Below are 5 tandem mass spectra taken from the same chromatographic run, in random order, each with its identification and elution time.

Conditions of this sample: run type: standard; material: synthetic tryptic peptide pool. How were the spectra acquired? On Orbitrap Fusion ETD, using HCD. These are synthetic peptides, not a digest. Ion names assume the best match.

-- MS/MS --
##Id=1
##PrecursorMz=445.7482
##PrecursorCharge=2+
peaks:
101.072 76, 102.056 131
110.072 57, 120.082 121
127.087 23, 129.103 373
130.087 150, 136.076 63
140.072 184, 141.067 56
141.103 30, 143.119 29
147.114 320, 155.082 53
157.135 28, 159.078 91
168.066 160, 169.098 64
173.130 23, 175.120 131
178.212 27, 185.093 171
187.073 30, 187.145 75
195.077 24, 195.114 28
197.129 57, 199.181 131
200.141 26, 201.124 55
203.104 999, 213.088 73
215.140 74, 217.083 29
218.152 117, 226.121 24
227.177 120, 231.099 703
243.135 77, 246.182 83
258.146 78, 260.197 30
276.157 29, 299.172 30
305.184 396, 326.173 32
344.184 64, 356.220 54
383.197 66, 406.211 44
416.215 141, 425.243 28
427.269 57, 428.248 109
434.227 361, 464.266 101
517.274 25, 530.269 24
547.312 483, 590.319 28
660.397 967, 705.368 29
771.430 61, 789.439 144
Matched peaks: y1 = 147.114 | y2 = 218.152 | y3 = 305.184 | y4 = 434.227 | y5 = 547.312 | y6 = 660.397 | y7 = 789.439 | b2 = 231.099 | b3 = 344.184 | y1-18 = 129.103 | y1-17 = 130.087 | y2-18 = 200.141 | y2-17 = 201.124 | y4-18 = 416.215 | y7-18 = 771.430 | b2-18 = 213.088 | b3-18 = 326.173 | a2 = 203.104 | int SA-18 = 141.067 | int SA = 159.078 | int LI-28 = 199.181 | int EL-28 = 215.140 | int ES = 217.083 | int LI = 227.177 | int EL = 243.135 | int ELI = 356.220 | imm. E = 102.056
Plausible peptides:
#1 TELIESAK	0.99
Elution time: 23.1 minutes

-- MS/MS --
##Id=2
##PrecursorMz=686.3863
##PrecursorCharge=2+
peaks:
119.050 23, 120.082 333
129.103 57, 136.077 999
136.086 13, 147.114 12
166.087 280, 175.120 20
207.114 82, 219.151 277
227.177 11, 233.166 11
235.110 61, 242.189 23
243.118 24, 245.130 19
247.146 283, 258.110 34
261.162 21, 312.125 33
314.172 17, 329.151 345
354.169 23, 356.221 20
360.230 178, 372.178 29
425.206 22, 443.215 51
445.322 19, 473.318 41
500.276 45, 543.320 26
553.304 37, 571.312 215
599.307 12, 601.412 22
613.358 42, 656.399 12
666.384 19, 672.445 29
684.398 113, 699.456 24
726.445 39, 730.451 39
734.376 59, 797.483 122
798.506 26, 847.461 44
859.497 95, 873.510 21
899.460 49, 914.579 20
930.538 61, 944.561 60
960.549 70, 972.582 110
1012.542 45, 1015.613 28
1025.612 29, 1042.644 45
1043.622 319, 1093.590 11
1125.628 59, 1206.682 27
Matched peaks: y1 = 166.087 | y2 = 329.151 | y7 = 899.460 | y8 = 1012.542 | y9 = 1125.628 | b2 = 247.146 | b3 = 360.230 | b4 = 473.318 | b5 = 601.412 | b6 = 730.451 | b7 = 859.497 | b8 = 972.582 | b9 = 1043.622 | b10 = 1206.682 | b9-18 = 1025.612 | a2 = 219.151 | a4 = 445.322 | a9 = 1015.613 | int AY-28 = 207.114 | int LL = 227.177 | int FL-28 = 233.166 | int AY = 235.110 | int LK = 242.189 | int FL = 261.162 | int ELA = 314.172 | int EEL-18 = 354.169 | int EEL = 372.178 | int EELA = 443.215 | int LKEE = 500.276 | imm. F = 120.082 | imm. Y = 136.077
Plausible peptides:
#1 VFLLKEELAYF	0.99
Elution time: 56.7 minutes

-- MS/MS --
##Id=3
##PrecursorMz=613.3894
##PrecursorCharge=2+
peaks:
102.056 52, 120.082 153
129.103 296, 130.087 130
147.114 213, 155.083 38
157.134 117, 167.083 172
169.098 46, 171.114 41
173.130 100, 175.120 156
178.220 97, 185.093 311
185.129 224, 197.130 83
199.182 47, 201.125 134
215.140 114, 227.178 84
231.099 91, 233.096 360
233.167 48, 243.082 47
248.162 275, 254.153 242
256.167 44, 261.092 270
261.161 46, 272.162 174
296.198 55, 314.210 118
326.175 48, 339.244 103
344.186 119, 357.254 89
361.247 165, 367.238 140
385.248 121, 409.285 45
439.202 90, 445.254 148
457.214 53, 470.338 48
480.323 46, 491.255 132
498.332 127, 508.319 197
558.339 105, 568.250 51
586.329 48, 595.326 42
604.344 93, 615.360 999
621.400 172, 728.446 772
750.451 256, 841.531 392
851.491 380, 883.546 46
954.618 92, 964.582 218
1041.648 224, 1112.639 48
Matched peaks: y1 = 175.120 | y4 = 498.332 | b3 = 272.162 | b4 = 385.248 | b6^2 = 314.210 | b7 = 728.446 | b8 = 841.531 | b9 = 954.618 | b3-18 = 254.153 | b4-18 = 367.238 | a4 = 357.254
Plausible peptides:
#1 SAIINKTIIPR	0.85
#2 TLGILGLGRIGR	0.05
The fragments do not clearly separate these candidates.
Elution time: 51.1 minutes

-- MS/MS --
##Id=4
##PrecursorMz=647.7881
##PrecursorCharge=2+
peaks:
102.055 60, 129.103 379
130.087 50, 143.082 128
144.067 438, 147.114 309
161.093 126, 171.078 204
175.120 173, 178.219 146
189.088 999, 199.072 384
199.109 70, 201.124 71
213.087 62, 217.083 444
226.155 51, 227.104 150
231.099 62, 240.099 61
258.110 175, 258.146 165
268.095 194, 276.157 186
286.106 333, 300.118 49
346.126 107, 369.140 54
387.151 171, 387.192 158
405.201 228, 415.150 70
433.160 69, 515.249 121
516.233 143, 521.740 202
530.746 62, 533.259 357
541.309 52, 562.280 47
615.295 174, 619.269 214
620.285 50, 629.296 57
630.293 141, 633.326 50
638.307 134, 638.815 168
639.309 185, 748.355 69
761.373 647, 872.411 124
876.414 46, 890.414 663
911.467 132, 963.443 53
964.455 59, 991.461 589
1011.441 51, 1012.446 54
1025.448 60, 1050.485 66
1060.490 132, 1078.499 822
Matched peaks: y1 = 147.114 | y2 = 276.157 | y3 = 405.201 | y4 = 533.259 | y6 = 761.373 | y7 = 890.414 | y8 = 991.461 | y9 = 1078.499 | b2 = 217.083 | y1-18 = 129.103 | y1-17 = 130.087 | y2-18 = 258.146 | y3-18 = 387.192 | y4-18 = 515.249 | y4-17 = 516.233 | y7-18 = 872.411 | y9-18 = 1060.490 | y9-18^2 = 530.746 | b2-18 = 199.072 | b3-18 = 286.106 | b4-18 = 387.151 | a2 = 189.088 | int TE-18 = 213.087 | int TE = 231.099 | int QE-18 = 240.099 | int QE = 258.110 | int TED = 346.126 | int STED = 433.160 | imm. E = 102.055
Plausible peptides:
#1 DTSTEDIQEEK	0.99
Elution time: 18.4 minutes

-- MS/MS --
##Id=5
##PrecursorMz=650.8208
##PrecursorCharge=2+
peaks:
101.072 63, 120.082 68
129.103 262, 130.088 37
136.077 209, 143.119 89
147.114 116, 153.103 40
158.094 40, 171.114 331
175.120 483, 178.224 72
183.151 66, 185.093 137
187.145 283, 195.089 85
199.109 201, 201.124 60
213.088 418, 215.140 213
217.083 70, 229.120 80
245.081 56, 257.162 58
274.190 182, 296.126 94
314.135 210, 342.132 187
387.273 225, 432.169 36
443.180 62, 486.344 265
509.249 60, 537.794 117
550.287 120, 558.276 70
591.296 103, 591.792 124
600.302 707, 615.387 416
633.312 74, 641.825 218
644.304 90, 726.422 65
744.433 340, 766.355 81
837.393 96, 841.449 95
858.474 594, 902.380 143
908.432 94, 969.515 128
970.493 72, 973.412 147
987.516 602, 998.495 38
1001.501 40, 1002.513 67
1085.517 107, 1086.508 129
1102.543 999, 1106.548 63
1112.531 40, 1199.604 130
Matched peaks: y1 = 175.120 | y2 = 274.190 | y3 = 387.273 | y4 = 486.344 | y5 = 615.387 | y6 = 744.433 | y7 = 858.474 | y8 = 987.516 | y9 = 1102.543 | y10 = 1199.604 | y10^2 = 600.302 | b2 = 199.109 | b3 = 314.135 | b4 = 443.180 | y1-17 = 158.094 | y2-17 = 257.162 | y6-18 = 726.422 | y7-17 = 841.449 | y8-18 = 969.515 | y8-17 = 970.493 | y9-17 = 1085.517 | y10-18^2 = 591.296 | y10-17^2 = 591.792 | b3-18 = 296.126 | a2 = 171.114 | prec-18^2 = 641.825 | int PD-28 = 185.093 | int EV-28 = 201.124 | int PD = 213.088 | int DE-28 = 217.083 | int EV = 229.120 | int DE = 245.081 | int PDE = 342.132 | y9-17 13C = 1086.508
Plausible peptides:
#1 TPDENEEVIVR	0.90
Elution time: 28.9 minutes